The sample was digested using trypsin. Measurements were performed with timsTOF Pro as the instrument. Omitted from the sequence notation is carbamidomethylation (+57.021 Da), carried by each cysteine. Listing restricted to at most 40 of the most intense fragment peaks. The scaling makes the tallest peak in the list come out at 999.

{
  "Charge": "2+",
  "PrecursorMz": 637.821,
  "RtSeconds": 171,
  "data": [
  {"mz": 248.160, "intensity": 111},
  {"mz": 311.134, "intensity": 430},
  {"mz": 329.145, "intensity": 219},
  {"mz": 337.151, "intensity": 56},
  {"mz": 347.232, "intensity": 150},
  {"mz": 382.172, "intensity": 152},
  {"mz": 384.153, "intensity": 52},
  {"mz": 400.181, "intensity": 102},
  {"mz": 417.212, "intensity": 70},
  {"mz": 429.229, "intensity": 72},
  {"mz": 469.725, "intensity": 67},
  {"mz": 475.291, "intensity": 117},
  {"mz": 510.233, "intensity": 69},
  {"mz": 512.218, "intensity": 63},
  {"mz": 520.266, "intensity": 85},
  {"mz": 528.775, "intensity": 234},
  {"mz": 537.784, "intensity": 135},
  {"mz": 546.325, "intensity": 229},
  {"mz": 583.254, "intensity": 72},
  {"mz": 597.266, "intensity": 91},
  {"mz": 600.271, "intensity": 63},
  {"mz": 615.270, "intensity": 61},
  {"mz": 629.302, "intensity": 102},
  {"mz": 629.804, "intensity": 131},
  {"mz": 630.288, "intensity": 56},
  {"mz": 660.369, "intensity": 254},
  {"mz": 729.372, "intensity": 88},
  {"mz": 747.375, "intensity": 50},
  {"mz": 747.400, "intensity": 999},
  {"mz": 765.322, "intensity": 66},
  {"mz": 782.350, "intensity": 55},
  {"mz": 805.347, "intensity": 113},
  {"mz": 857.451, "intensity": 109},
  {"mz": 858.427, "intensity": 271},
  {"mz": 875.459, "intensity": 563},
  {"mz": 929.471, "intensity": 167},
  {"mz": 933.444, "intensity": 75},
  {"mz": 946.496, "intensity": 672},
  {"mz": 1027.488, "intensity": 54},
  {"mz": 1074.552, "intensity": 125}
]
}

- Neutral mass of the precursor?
  Using (m/z − 1.00728) × 2, the mass is 1273.627 Da.

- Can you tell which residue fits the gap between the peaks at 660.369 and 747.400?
  The residue mass of serine (S) is 87.032, which matches the gap of 87.031.

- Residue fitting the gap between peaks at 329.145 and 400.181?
  The residue matching the gap of 71.036 is alanine (A), residue mass 71.037.

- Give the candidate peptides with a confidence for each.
  #1 EAQAQSNAQVTK, probability 99%

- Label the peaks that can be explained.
  248.160 (y2) | 347.232 (y3) | 475.291 (y4) | 546.325 (y5) | 660.369 (y6) | 747.400 (y7) | 875.459 (y8) | 946.496 (y9) | 1074.552 (y10) | 537.784 (y10^2) | 329.145 (b3) | 400.181 (b4) | 615.270 (b6) | 1027.488 (b10) | 857.451 (y8-H2O) | 858.427 (y8-NH3) | 429.229 (y8-H2O^2) | 929.471 (y9-NH3) | 528.775 (y10-H2O^2) | 311.134 (b3-H2O) | 382.172 (b4-H2O) | 510.233 (b5-H2O) | 597.266 (b6-H2O) | 782.350 (b8-H2O) | 629.302 (precursor-NH3^2) | 629.804 (precursor-NH3^2 M+1)